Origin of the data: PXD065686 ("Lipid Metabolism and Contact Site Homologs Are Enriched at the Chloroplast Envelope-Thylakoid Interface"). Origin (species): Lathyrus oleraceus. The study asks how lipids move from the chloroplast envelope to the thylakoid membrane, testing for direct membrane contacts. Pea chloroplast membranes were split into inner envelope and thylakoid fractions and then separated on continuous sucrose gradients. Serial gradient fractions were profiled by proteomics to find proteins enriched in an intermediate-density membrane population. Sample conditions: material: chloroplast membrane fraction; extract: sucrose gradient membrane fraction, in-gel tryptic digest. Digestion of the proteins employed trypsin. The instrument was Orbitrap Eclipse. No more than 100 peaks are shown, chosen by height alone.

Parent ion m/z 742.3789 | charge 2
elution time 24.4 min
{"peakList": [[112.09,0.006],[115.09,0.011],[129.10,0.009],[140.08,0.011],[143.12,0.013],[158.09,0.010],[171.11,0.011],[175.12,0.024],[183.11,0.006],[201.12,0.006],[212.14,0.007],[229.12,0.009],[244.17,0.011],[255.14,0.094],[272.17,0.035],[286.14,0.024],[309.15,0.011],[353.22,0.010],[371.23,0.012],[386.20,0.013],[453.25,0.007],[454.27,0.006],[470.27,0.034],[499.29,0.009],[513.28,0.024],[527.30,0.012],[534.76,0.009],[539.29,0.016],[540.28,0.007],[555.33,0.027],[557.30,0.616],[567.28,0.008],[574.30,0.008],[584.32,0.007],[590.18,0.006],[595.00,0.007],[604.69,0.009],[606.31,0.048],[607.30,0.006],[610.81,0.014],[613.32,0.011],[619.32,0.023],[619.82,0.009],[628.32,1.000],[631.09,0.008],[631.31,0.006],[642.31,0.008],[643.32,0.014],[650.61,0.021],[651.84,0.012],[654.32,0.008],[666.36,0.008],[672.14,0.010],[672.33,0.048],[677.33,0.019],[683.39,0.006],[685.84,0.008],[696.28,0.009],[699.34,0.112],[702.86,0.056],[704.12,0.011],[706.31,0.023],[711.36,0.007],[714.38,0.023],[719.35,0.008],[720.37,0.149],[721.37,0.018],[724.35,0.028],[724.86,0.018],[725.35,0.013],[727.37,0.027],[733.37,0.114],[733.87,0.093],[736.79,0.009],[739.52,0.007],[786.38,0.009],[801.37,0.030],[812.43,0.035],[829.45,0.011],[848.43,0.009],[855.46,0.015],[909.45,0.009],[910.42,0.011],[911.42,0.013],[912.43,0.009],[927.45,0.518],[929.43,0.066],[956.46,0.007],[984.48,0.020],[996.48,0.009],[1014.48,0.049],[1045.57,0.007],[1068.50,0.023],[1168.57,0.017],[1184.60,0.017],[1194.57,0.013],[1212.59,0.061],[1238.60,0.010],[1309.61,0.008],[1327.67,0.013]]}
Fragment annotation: 175.12: y1, 272.17: y2, 470.27: y4, 557.30: y5, 672.33: y6, 801.37: y7, 929.43: y8, 628.32: y11^2, 685.84: y12^2, 229.12: b2, 286.14: b3, 555.33: b5, 683.39: b6, 812.43: b7, 927.45: b8, 1014.48: b9, 1212.59: b11, 158.09: y1-17, 255.14: y2-17, 453.25: y4-17, 539.29: y5-18, 540.28: y5-17, 654.32: y6-18, 911.42: y8-18, 1068.50: y9-17, 534.76: y9-17^2, 1238.60: y11-17, 619.32: y11-18^2, 677.33: y12-17^2, 666.36: b6-17, 909.45: b8-18, 910.42: b8-17, 996.48: b9-18, 1194.57: b11-18, 201.12: a2, 1184.60: a11, 733.37: precursor-18^2, 143.12: int(GL-28), 171.11: int(GL), 112.09: Imm-R-17, 619.82: y11-18^2 M+1, 912.43: y8-18 M+1
Leading candidate: LDGLRQEDSPTPR (confidence 99%)
Modifications: none | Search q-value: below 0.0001 | Protein: ABC transporter B member 28 (KIW84_013051, A0A9D5GX69) | Protein positions: 81-93 | Species: Pisum sativum | Neutral mass: 1482.743 Da | Residues whose order the peaks leave open: L4-R5, P10-T11